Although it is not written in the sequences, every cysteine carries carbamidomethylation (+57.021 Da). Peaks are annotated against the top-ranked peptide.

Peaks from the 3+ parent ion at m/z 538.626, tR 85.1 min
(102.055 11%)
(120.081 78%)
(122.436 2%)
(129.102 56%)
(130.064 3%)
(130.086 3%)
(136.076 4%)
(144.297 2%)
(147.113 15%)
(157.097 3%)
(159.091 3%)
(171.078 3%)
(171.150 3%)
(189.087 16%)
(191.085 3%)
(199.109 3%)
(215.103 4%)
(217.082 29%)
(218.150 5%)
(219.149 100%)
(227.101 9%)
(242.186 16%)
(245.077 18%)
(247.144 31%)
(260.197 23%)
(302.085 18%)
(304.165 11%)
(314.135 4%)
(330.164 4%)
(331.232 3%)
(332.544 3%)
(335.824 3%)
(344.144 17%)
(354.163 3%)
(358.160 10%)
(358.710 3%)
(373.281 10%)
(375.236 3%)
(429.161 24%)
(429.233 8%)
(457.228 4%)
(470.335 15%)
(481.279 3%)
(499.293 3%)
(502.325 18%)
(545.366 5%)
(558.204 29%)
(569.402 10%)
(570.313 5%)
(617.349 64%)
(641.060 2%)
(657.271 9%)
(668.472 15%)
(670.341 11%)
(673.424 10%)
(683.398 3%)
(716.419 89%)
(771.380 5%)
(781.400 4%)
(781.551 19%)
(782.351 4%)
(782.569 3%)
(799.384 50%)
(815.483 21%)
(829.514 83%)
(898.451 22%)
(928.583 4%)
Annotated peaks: 102.055: Imm-E; 129.102: y1-H2O; 130.086: y1-NH3; 147.113: y1; 242.186: b2; 260.197: y2; 314.135: internal PES; 344.144: internal DEV; 358.160: internal DEI; 358.710: y6(2+); 373.281: y3; 429.161: internal PESD; 457.228: internal VDEI; 502.325: y4; 558.204: internal PESDE; 617.349: y5; 657.271: internal PESDEV; 670.341: b6; 716.419: y6; 782.351: b7-NH3; 799.384: b7; 815.483: y7; 898.451: b8
Suggested sequence: KIPESDEVVDEILK
Confidence: confident, 99%
PTMs: none
Calculated mass: 1612.8560 Da
Share of listed intensity explained: 48%
Bond coverage: 9 of 13
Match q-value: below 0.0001
From protein: 23S rRNA (Uracil-5-)-methyltransferase RumA (BSQ49_01930, A0A3Q8CC92)
Location: 221-234
Organism: Liquorilactobacillus hordei

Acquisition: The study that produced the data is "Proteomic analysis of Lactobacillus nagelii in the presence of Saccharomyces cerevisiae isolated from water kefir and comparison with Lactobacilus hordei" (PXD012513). Sample details: organism: Liquorilactobacillus hordei; strain: TMW 1.1822; material: whole culture cells; treatment: none (single culture); time: 10 hour; medium: water kefir medium. The digest was prepared with trypsin. MS instrument: Q Exactive HF | fragmentation: HCD.